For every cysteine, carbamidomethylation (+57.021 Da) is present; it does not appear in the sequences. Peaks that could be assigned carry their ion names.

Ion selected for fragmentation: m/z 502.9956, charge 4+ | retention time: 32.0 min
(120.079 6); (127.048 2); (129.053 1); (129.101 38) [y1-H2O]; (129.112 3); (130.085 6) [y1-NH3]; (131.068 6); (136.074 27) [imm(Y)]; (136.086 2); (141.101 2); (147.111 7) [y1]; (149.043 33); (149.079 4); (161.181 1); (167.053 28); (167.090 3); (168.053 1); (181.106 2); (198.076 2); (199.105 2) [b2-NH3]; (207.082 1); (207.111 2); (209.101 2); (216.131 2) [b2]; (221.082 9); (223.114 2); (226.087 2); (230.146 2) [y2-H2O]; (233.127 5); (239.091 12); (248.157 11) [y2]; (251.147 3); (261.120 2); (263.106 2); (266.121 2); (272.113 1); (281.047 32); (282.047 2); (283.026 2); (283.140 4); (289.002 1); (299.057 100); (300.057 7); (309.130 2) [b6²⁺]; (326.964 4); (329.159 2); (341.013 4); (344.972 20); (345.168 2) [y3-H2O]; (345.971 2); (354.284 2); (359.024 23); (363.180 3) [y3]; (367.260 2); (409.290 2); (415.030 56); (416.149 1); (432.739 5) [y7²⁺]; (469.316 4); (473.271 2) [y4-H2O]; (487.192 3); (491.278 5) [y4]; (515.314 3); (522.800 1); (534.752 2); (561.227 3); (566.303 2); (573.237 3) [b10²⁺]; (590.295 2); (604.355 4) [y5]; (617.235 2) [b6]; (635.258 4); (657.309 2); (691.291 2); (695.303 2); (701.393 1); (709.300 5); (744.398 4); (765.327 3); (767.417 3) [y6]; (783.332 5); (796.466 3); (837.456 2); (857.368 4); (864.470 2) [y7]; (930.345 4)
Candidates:
#1 SKGDNDLHYDPYIKDTK, probable
Modified residues: none
Theoretical neutral mass: 2007.9538 Da
Source protein: Acetyl-coenzyme A carboxylase carboxyl transferase subunit beta, chloroplastic (accD, P56765)
Position in protein: 131-147
Precursor neutral mass: 2007.953 Da

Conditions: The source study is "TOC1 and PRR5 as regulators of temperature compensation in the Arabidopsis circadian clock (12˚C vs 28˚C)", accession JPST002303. Species: Arabidopsis thaliana. Enzymatic digestion was performed using trypsin. Instrument and fragmentation method: Orbitrap Exploris 480, HCD.